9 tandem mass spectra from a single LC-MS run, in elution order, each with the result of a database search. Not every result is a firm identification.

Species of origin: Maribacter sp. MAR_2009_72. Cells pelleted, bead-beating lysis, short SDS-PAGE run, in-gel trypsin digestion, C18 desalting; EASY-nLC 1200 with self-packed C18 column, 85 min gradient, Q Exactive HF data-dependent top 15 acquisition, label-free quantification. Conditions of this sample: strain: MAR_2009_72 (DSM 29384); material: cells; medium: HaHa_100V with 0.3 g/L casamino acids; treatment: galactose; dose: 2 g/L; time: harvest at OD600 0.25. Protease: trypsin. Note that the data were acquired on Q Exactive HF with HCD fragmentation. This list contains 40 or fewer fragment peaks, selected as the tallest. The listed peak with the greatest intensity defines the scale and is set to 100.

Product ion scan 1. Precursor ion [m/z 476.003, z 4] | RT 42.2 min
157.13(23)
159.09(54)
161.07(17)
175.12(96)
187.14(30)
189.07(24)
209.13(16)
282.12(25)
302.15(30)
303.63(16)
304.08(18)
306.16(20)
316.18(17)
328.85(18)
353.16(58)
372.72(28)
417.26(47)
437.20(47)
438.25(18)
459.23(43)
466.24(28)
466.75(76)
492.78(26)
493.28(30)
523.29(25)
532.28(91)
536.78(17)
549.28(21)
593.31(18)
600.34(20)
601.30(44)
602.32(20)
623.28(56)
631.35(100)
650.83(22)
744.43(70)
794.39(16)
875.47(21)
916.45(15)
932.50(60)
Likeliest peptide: GSHAITEGTIGMLVDNKR as its M+2 isotope
Estimated probability: 0.99
Lower-ranked matches: -
PTMs: none; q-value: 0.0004
Ions assigned: internal-GM-CO 161.07 | y1 175.12 | internal-GM 189.07 | y3++ 209.13 | b3 282.12 | internal-IGM 302.15 | y5++ 316.18 | b4 353.16 | y6++ 372.72 | y3 417.26 | b5 466.24 | y8++ 466.75 | y9++ 523.29 | y4 532.28 | b6-H2O 549.28 | y5 631.35 | y6 744.43 | y7 875.47 | y8 932.50

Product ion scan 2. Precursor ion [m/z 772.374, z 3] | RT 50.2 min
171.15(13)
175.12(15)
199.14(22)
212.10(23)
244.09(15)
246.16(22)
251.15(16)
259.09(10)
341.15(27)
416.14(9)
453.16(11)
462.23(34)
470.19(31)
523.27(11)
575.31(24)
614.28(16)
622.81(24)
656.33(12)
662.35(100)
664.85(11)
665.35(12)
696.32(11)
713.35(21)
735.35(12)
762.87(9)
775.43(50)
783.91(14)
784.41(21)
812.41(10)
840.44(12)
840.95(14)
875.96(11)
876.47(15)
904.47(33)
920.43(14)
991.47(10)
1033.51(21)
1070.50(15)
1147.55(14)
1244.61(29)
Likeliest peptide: VVVNDGEVEEPNEEISLSEAR as its M+1 isotope
Estimated probability: 0.99
Lower-ranked matches: -
PTMs: none; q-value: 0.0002
Ions assigned: a2 171.15 | y1 175.12 | b2 199.14 | internal-PN 212.10 | internal-NE 244.09 | y2 246.16 | internal-EE 259.09 | internal-EPN 341.15 | internal-NDGE 416.14 | y4 462.23 | internal-EEPN 470.19 | y5 575.31 | y11++ 622.81 | y6 662.35 | b7-NH3 696.32 | b7 713.35 | y7 775.43 | b8 812.41 | y8 904.47 | y9 1033.51 | b10 1070.50 | y10 1147.55 | y11 1244.61

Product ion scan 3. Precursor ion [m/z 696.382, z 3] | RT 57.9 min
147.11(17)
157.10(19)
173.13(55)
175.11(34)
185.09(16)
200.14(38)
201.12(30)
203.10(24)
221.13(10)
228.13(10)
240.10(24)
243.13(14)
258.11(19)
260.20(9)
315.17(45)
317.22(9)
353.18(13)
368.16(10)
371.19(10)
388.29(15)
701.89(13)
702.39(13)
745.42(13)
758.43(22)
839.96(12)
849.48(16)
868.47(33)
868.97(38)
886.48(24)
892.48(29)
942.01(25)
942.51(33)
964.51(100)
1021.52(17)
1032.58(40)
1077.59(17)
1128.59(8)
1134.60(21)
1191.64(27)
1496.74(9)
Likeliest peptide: TTFGYLEQIPFREDLKK as its M+2 isotope
Estimated probability: 0.90
Lower-ranked matches: -
PTMs: none; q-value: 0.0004
Ions assigned: y1 147.11 | a2 175.11 | b2-H2O 185.09 | b2 203.10 | internal-FGY 368.16 | y3 388.29 | y11++ 701.89 | y11++ 13C 702.39 | y12++ 758.43 | y13++ 839.96 | y14++ 868.47 | y14++ 13C 868.97 | y15++ 942.01 | y15++ 13C 942.51 | y8 1032.58

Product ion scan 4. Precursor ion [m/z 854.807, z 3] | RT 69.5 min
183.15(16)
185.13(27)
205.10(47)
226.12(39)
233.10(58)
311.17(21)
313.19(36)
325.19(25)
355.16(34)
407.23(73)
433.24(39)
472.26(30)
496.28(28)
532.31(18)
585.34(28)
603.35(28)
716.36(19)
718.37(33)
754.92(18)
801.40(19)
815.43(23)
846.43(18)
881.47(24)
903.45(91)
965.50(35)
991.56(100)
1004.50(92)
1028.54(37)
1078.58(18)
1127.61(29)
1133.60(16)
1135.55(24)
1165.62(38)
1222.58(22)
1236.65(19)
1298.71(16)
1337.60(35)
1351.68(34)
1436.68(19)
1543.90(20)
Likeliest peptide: TMLSNTLEKPITQIPQVFIPYK as its M+1 isotope
Estimated probability: 0.55
Lower-ranked matches: -
Ions assigned: a2 205.10 | b2 233.10 | internal-PQV 325.19 | y3 407.23 | internal-PQVF 472.26 | y8++ 496.28 | internal-PQVFI 585.34 | y8 991.56 | y13 1543.90

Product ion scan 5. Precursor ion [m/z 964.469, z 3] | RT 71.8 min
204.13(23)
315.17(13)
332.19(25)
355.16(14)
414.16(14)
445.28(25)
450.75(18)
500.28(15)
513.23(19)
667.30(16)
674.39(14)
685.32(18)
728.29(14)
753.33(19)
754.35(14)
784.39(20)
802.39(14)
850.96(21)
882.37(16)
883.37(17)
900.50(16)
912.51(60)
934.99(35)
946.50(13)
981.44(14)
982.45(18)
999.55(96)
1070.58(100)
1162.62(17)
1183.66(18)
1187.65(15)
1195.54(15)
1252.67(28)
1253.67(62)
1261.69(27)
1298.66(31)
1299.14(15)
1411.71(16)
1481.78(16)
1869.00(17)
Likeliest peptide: DATGSVTAVTAEDFN(+0.98)GGNIASPEQLIQGK
Estimated probability: 0.75
Lower-ranked matches: DATGSVTAVTAEDFNGGN(+0.98)IASPEQLIQGK, 0.10
Ions assigned, taking the likeliest candidate: y2 204.13 | y3-NH3 315.17 | y3 332.19 | internal-PEQ 355.16 | b5-H2O 414.16 | y4 445.28 | y9++ 500.28 | b6-H2O 513.23 | b8-H2O 685.32 | b9-H2O 784.39 | b9 802.39 | y8 912.51 | y9 999.55 | y10 1070.58 | y11 1183.66

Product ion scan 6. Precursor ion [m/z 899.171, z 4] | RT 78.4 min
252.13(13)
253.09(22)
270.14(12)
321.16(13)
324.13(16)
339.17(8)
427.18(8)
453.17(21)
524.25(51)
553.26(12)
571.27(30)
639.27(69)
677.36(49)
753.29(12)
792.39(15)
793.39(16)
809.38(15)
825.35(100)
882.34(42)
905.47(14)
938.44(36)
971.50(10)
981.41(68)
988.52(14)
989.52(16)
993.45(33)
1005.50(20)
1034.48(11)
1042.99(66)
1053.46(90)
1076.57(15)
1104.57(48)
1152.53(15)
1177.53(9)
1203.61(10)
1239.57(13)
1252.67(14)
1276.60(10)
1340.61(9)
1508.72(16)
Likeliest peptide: DHAEWNEVPVVSLDHQEVPATSVDLWDSFDR as its M+1 isotope
Estimated probability: 0.99
Lower-ranked matches: -
PTMs: none; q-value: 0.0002
Ions assigned: internal-PAT-H2O 252.13 | b2 253.09 | internal-PAT 270.14 | b3 324.13 | b4 453.17 | y4 524.25 | internal-PATSVD 571.27 | y5 639.27 | b6 753.29 | y6 825.35 | b7 882.34 | y7 938.44 | b8 981.41 | b17++ 993.45 | b18-NH3++ 1034.48 | b18++ 1042.99 | y8 1053.46 | y9 1152.53 | b10 1177.53 | y10 1239.57 | b11 1276.60 | y11 1340.61

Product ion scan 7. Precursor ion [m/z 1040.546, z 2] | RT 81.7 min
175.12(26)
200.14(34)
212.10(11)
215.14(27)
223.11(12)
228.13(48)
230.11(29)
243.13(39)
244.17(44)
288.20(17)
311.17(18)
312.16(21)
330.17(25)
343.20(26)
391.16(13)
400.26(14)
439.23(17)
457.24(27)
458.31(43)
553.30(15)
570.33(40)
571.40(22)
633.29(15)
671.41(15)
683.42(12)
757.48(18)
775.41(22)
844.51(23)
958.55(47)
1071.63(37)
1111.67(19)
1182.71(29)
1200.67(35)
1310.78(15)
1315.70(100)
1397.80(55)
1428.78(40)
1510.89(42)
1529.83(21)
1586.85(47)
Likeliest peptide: IESYGTIDELNSWLGLIR as its M+1 isotope
Estimated probability: 0.99
Lower-ranked matches: -
PTMs: none; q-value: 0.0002
Ions assigned: y1 175.12 | internal-LN-CO 200.14 | a2 215.14 | internal-LN 228.13 | b2 243.13 | y2 288.20 | b3-H2O 312.16 | b3 330.17 | y4 458.31 | y5 571.40 | b6-H2O 633.29 | y6 757.48 | y7 844.51 | y8 958.55 | y9 1071.63 | y10 1200.67 | y11 1315.70 | y12 1428.78 | y13 1529.83 | y14 1586.85

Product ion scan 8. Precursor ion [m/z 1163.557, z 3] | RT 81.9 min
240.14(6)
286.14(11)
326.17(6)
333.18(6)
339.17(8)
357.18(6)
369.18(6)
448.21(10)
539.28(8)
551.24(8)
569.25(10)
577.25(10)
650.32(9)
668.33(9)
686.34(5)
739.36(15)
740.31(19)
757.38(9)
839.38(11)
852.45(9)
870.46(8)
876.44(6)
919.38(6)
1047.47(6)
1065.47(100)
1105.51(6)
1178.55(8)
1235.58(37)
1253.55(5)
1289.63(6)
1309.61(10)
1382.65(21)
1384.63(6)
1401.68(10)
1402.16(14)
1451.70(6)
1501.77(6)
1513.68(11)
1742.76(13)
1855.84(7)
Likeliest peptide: EGVAETVAILDEYNKINDMFGLPEVYEDADK as its M+1 isotope
Estimated probability: 0.70
Lower-ranked matches: EGVAETVAILDEYN(+0.98)KINDMFGLPEVYEDADK, 0.25
Source protein: Energy-dependent translational throttle protein EttA (ettA, A0A1H4QLP4)
Ions assigned, taking the likeliest candidate: b3 286.14 | internal-PEV 326.17 | y3 333.18 | b4-H2O 339.17 | b4 357.18 | y4 448.21 | b6-H2O 569.25 | y5 577.25 | b7-H2O 668.33 | b7 686.34 | b8-H2O 739.36 | y6 740.31 | b8 757.38 | y7 839.38 | b9-H2O 852.45 | b9 870.46 | y9-H2O 1047.47 | y9 1065.47 | y10 1178.55 | y11 1235.58 | y22++ 1309.61 | y12 1382.65 | y24++ 1401.68 | y13 1513.68 | y15 1742.76 | y16 1855.84

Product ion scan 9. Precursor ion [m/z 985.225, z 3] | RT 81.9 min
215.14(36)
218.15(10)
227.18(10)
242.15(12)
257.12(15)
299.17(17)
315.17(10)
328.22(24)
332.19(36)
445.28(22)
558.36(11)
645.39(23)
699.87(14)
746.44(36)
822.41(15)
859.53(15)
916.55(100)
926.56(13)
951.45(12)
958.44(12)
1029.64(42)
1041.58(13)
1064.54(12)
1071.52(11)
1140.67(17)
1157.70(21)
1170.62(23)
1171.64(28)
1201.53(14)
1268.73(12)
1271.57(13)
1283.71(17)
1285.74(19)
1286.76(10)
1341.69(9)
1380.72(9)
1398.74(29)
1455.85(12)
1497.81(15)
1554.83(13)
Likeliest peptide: TLILEDKIDEIDVGLQQLGLTSLINAK as its M+1 isotope
Estimated probability: 0.99
Lower-ranked matches: -
PTMs: none; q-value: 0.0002
Ions assigned: b2 215.14 | y2 218.15 | internal-LI 227.18 | internal-LQ 242.15 | internal-QQ 257.12 | internal-GLQ 299.17 | y3-NH3 315.17 | b3 328.22 | y3 332.19 | y4 445.28 | y5 558.36 | y6 645.39 | b12++ 699.87 | y7 746.44 | y8 859.53 | y9 916.55 | b8 926.56 | y10 1029.64 | b9 1041.58 | y11-NH3 1140.67 | y11 1157.70 | b10 1170.62 | y12-NH3 1268.73 | b11 1283.71 | y12 1285.74 | b12-H2O 1380.72 | b12 1398.74 | y14 1455.85 | b13 1497.81 | b14 1554.83